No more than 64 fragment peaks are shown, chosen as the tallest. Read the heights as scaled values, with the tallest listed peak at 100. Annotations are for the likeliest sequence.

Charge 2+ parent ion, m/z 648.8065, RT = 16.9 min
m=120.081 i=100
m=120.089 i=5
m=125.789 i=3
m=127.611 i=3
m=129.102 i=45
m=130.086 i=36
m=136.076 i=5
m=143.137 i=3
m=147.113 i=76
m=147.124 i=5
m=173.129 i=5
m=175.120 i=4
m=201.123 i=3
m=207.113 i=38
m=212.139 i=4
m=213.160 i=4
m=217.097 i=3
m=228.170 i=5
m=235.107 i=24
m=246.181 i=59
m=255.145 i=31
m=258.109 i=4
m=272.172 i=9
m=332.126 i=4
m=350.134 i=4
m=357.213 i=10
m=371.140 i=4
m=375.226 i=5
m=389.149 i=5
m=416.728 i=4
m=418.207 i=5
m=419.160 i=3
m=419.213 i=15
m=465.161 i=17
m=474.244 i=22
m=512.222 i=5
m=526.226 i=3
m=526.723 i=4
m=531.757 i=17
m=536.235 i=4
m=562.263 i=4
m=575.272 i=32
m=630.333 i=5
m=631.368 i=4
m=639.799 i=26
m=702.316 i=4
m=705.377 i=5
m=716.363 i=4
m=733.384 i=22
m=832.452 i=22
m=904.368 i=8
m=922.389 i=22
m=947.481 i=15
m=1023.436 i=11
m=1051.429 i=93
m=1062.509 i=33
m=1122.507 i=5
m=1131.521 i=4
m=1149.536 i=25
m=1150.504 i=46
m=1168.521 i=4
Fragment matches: y1 at 147.113, y2 at 246.181, y3 at 375.226, y6 at 733.384, y7 at 832.452, y7^2+ at 416.728, y8 at 947.481, y8^2+ at 474.244, y9 at 1062.509, y9^2+ at 531.757, y10 at 1149.536, y10^2+ at 575.272, b2 at 235.107, b3 at 350.134, b4 at 465.161, b8 at 922.389, b9 at 1051.429, b10 at 1150.504, y1-H2O at 129.102, y1-NH3 at 130.086, y2-H2O at 228.170, y3-H2O at 357.213, y6-NH3 at 716.363, y10-H2O at 1131.521, b2-H2O at 217.097, b3-H2O at 332.126, a2 at 207.113, a9 at 1023.436, a10 at 1122.507, parent-H2O^2+ at 639.799, imm(F) at 120.081
Peptide matches:
1. FSDDVSRDEVK (prob. 0.99)
PTMs: none | Elemental formula: C54H85N15O22 | Precursor mass error: -0.7 ppm | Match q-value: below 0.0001 | From protein: glutamate dehydrogenase [NAD(P)(+)] (NEZAVI_LOCUS13848, A0A9P0HQ11) | Position in protein: 141-151 | Protein's organism: Nezara viridula | Precursor neutral mass: 1295.598 Da | Order taken from the database: S6-D8

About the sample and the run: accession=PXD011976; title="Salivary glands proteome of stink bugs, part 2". Sample organism: Nezara viridula. Salivary glands from four mature females dissected, crushed and sonicated in extraction buffer; reduced, alkylated, cleaned up with a 2D Clean-Up Kit, digested in solution with trypsin; LC-MS/MS on Q Exactive Plus, positive ion mode. Experimental condition: material: salivary glands; sex and stage: mature female; extract: soluble protein extract, trypsin digest. The protease here was trypsin. Measured on Q Exactive Plus.